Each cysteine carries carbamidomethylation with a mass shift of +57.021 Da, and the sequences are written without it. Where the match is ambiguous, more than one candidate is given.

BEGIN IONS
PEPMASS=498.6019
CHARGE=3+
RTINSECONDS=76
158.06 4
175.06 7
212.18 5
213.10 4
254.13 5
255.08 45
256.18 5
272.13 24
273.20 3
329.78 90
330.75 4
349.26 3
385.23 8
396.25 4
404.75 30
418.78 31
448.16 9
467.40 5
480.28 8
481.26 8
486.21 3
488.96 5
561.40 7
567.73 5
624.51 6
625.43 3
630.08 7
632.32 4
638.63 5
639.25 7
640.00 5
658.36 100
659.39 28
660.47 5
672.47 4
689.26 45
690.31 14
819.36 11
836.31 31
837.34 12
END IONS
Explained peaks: 349.26 (y3) | 175.06 (y3^2) | 448.16 (y4) | 561.40 (y5) | 658.36 (y6) | 329.78 (y6^2) | 632.32 (b5) | 689.26 (b6) | 836.31 (b7) | 418.78 (b7^2) | 467.40 (b8^2) | 272.13 (y5-H2O^2) | 486.21 (b4-NH3) | 819.36 (b7-NH3) | 659.39 (y6 isotope) | 690.31 (b6 isotope) | 837.34 (b7 isotope)
Sequence: FNLQEGFPLVTTK (prob. 0.99)
Intensity explained: 70%
Bond coverage: 6 of 12
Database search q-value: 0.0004
Measured neutral mass: 1492.784 Da

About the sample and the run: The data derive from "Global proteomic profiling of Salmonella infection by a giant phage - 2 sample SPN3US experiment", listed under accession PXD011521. The digest was prepared with trypsin. The mass spectrometer was LTQ Orbitrap Velos. Fragment m/z values are accurate only to about 0.5.